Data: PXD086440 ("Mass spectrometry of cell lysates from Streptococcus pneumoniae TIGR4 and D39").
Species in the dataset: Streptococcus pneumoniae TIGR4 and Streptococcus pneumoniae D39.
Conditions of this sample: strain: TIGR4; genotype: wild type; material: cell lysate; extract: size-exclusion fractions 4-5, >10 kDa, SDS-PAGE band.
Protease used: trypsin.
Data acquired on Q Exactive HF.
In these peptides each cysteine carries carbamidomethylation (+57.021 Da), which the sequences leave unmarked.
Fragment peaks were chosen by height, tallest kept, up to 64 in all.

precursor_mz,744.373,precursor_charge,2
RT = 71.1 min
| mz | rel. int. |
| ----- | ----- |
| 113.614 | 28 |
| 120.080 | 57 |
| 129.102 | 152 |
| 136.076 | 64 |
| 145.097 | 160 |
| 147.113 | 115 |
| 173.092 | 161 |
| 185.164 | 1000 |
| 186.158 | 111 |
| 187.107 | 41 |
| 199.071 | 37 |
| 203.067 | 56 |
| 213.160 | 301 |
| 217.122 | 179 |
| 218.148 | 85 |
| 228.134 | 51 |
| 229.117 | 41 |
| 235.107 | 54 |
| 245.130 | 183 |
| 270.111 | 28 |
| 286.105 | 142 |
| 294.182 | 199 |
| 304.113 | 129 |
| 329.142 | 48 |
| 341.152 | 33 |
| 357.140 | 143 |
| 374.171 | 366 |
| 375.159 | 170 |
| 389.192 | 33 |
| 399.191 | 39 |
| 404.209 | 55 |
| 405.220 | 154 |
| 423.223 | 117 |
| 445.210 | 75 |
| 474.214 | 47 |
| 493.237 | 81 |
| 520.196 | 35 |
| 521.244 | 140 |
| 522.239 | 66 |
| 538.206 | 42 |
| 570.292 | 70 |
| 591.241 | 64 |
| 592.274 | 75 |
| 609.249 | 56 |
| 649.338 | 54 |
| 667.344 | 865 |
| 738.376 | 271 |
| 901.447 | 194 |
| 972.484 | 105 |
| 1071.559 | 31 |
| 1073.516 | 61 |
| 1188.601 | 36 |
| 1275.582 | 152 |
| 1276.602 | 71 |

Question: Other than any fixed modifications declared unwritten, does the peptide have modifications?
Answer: No, none.

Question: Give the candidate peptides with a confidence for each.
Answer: IVSDTAYAPFEFK
Assignment confidence: confident, 99%

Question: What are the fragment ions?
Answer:
185.164	a2+
667.344	y5+
374.171	internal PFE
213.160	b2+
738.376	y6+
294.182	y2+
901.447	y7+
245.130	internal PF
173.092	internal TA
145.097	internal TA-CO
405.220	y3-H2O+
129.102	y1-H2O+
1275.582	y11+
286.105	internal SDT-H2O
304.113	internal SDT
423.223	y3+
147.113	y1+
972.484	y8+
445.210	internal APFE
570.292	y4+
136.076	imm. Y
1073.516	y9+
120.080	imm. F
203.067	internal SD
235.107	internal AY
649.338	y5-H2O+
187.107	internal VS

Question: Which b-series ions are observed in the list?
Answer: b2.

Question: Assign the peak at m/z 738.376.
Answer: Peak at m/z 738.376, assigned y6+: the last 6 residues (APFEFK), charge 1+.

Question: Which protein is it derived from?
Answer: Amino acid ABC transporter, amino acid-binding protein/permease protein (SPD_1098, A0A0H2ZPN9, Streptococcus pneumoniae), residues 28 to 40.